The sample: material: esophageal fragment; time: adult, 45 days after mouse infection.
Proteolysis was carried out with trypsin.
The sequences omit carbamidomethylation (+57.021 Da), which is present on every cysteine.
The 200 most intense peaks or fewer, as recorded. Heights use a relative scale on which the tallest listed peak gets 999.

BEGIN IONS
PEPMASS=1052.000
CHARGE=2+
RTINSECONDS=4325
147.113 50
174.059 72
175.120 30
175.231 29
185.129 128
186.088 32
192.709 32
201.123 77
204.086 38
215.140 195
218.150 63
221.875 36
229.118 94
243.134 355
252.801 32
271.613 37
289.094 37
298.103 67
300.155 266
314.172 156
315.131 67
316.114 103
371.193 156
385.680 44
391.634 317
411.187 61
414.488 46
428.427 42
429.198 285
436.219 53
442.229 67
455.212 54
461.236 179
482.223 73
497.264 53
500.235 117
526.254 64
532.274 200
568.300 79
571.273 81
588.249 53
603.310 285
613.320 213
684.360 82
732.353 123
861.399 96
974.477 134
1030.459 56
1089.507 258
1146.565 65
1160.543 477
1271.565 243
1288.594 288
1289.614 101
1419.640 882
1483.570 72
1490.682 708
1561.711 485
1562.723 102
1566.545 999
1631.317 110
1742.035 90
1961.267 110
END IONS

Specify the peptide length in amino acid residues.
20 amino acid residues.

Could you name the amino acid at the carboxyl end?
Lysine (K).

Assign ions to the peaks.
147.113 y1
185.129 int LA
186.088 int AN
201.123 y2-17
215.140 a2
218.150 y2
229.118 int DL
243.134 b2
298.103 int EAD-18
300.155 int ADL
314.172 b3
315.131 int QAD
316.114 int EAD
371.193 int ADLA
411.187 b4-18
429.198 b4
461.236 y4
532.274 y5
603.310 y6
613.320 b6
684.360 b7
732.353 y7
861.399 y8
974.477 y9
1089.507 y10
1160.543 y11
1271.565 y12-17
1288.594 y12
1419.640 y13
1490.682 y14
1561.711 y15
1562.723 y15 iso1

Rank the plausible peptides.
LEADLAAMQADLEEAANEAK (high, 99%)

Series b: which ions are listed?
b2, b3, b4, b6 and b7.

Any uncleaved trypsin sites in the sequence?
No, none.

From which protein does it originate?
Paramyosin (A0A3Q0KIP4), residues 1716 to 1735; the same sequence is also encoded elsewhere (other genes: 2).

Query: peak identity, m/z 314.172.
m/z 314.172 = b3; the first 3 residues (LEA), charge 1+.